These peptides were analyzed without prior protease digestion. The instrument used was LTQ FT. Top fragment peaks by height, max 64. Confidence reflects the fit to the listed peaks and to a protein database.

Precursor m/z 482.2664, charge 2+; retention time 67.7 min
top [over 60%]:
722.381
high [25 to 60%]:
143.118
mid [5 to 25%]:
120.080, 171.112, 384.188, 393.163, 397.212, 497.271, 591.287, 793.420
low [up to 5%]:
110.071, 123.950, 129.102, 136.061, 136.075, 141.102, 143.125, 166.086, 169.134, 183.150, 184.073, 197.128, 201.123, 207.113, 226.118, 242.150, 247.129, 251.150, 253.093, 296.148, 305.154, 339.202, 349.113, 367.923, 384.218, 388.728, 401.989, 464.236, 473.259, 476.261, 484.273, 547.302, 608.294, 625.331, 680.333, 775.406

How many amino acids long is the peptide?
9 amino acid residues.

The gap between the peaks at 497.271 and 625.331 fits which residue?
A gap of 128.060 fits glutamine (Q), residue mass 128.059.

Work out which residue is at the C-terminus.
Leucine or isoleucine (L/I)

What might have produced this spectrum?
GLAPQIHDL [0.99]

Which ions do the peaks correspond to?
722.381	y6
143.118	a2
793.420	y7
384.188	y3
171.112	b2
497.271	y4
397.212	y7^2+
591.287	int PQIHD
476.261	int PQIH
242.150	b3
625.331	y5
226.118	int PQ
339.202	b4
110.071	immonium H
253.093	int HD
251.150	int IH
775.406	y7-H2O
473.259	precursor-H2O^2+
247.129	y2